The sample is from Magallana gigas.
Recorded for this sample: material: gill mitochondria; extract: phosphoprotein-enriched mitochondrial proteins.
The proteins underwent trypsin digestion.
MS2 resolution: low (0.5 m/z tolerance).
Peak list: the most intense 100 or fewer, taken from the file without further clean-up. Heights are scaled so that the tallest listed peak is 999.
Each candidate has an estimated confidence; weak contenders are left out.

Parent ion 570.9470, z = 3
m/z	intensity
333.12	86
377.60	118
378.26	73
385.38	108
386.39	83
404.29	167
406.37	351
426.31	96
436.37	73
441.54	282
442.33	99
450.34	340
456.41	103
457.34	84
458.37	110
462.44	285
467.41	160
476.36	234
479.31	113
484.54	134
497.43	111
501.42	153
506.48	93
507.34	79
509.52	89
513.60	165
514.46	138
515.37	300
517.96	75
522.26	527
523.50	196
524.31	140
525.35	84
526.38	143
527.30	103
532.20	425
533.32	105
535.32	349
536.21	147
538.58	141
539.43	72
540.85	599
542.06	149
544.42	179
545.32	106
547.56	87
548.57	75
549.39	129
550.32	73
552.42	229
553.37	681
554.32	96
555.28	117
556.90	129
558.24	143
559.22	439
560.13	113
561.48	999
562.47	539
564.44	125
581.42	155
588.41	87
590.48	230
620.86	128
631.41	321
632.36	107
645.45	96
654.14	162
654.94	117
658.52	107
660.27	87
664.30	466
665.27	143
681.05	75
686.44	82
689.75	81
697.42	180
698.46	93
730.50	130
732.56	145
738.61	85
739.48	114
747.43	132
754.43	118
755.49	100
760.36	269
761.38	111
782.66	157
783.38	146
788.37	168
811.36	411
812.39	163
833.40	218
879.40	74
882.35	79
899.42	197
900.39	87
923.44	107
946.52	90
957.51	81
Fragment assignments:
y3 +DAK: 333.12
y4 +A: 404.29
y5 +Q: 532.20
y6 +V: 631.41
y7 +E: 760.36
y8 +Y: 923.44
y8 2+: 462.44
y9 2+ +Q: 526.38
b6: 660.27
b7 +Q: 788.37
b8 2+ +Y: 476.36
b9 2+ +E: 540.85
b10 2+ +V: 590.48
b13 2+ +QAD: 747.43
b12-H2O 2+: 681.05
y5 isotope: 533.32
y6 isotope: 632.36
y7 isotope: 761.38
Rank 1: SRSTLDQYEVQADAK, almost certain, 99%
Modifications: none
Molecular formula: C71H115N21O28
Calculated monoisotopic mass: 1709.8220 Da
Precursor mass error: -1.7 ppm
Matched intensity: 21%
Backbone bonds with an ion: 8 of 14
From protein: Fermitin family-like protein 2 (CGI_10011808, K1QAR9)
Observed mass: 1709.819 Da
Order taken from the database: S1-D6, A14-K15